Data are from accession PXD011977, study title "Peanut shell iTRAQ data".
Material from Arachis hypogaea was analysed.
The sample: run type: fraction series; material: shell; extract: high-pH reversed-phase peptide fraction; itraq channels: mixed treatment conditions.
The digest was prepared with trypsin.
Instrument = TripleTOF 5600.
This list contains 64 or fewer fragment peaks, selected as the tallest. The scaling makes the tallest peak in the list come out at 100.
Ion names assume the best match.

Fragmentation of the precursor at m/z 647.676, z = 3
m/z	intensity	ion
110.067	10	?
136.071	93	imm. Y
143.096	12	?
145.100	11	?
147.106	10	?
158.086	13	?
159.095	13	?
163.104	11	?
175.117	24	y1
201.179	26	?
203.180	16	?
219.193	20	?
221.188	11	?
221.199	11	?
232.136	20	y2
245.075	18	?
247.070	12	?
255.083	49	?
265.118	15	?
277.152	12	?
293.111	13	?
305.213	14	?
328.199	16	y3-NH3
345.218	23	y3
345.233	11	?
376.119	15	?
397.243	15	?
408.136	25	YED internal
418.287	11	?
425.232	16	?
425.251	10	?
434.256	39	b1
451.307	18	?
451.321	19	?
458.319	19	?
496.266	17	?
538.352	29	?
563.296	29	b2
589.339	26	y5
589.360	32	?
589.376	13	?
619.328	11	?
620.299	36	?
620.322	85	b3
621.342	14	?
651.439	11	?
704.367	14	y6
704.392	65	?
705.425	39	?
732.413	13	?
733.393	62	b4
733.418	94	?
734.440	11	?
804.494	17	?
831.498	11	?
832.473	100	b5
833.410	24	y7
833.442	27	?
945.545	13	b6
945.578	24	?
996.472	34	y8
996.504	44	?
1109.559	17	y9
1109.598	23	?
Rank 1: [+304.2054]-EEGLVLYEDMILGR
How sure: 99%
Calculated monoisotopic mass: 1940.0232 Da; Share of listed intensity explained: 40%; Backbone bonds with an ion: 12 of 13; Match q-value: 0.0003; Measured neutral mass: 1940.006 Da; Order not shown by the fragments: M10-I11